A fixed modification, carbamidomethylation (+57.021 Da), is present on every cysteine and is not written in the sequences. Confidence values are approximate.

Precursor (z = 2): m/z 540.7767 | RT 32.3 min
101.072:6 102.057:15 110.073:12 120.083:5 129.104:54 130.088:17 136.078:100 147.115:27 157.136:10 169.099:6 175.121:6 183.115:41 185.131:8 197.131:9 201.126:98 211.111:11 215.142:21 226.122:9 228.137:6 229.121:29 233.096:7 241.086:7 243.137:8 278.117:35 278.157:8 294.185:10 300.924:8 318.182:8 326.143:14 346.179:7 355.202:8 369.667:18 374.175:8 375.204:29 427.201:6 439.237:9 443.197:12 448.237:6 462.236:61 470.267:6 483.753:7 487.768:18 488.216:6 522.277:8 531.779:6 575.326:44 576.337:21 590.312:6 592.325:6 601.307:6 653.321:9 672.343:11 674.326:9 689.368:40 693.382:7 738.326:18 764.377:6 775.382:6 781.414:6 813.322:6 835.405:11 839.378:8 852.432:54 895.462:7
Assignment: EVYNLSGGNK
Confidence: 99%
Mods: none | Formula: C46H73N13O17 | Theoretical neutral mass: 1079.5247 Da | Intensity explained: 62% | Bonds covered: 7 of 9 | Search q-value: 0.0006 | Taxon: Carnobacterium maltaromaticum | Neutral mass: 1079.539 Da | Stretches of unproven order: E1-V2, G8-N9
Peaks accounted for:
- 102.057: a1
- 129.104: y1-H2O
- 130.088: y1-NH3
- 136.078: imm. Y
- 147.115: y1
- 201.126: a2
- 211.111: b2-H2O
- 228.137: internal NL
- 229.121: b2
- 278.117: internal YN
- 318.182: y3
- 374.175: b3-H2O
- 375.204: y4
- 462.236: y5
- 488.216: b4-H2O
- 575.326: y6
- 601.307: b5-H2O
- 672.343: y7-NH3
- 689.368: y7
- 835.405: y8-NH3
- 852.432: y8

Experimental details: Sample conditions: material: bacterial cells; medium: meat simulation medium; time: exponential growth phase. Proteins were digested with trypsin. Spectra were recorded on Q Exactive HF-X using HCD fragmentation.